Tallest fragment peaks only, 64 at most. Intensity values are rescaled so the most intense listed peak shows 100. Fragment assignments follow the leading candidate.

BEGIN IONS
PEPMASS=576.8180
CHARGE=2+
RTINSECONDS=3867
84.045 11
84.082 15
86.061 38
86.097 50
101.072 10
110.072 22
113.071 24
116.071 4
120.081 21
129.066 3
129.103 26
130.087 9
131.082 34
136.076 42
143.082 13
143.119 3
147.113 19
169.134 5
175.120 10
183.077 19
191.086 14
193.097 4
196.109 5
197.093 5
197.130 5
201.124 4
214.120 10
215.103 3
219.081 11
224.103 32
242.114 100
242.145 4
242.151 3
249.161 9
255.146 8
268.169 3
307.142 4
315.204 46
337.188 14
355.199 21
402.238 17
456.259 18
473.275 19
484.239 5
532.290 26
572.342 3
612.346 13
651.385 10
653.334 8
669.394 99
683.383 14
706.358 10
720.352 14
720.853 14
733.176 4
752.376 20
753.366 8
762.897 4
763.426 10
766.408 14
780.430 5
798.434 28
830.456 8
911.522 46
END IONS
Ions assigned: 147.113 (y1 +K), 315.204 (y3 +PA), 402.238 (y4 +S), 473.275 (y5 +A), 572.342 (y6 +V), 669.394 (y7 +P), 798.434 (y8 +E), 911.522 (y9 +L), 456.259 (y9++), 242.114 (b2 +[Acetyl]-AQ), 355.199 (b3 +L), 484.239 (b4 +E), 129.103 (y1-H2O), 130.087 (y1-NH3), 201.124 (y2-NH3), 651.385 (y7-H2O), 780.430 (y8-H2O), 224.103 (b2-H2O), 337.188 (b3-H2O), 86.061 (a1), 214.120 (a2), 169.134 (int. PV-CO), 197.130 (int. PV), 242.151 (int. QL), 268.169 (int. PVA), 84.045 (E-H2O immonium), 84.082 (K-NH3 immonium), 86.097 (L/I immonium), 101.072 (Q immonium)
Interpretation: [Acetyl]-AQLEPVASPAK 0.99
Mods: acetylation on the N-terminus | Molecular formula: C51H85N13O17 | Monoisotopic mass: 1151.6186 Da | Measured neutral mass: 1151.621 Da

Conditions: The sample material stems from Homo sapiens. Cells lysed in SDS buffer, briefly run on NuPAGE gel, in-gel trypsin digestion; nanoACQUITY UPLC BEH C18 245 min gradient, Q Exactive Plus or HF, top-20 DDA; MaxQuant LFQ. The sample: strain: OVISE; material: cultured cells; genotype: ARID1A mutant with tet-inducible wild-type ARID1A; treatment: doxycycline (ARID1A induction); dose: 1 µg/ml; time: 96 h; medium: RPMI 1640 with 10% fetal calf serum. Proteolysis was carried out with trypsin. Fragmentation type: HCD.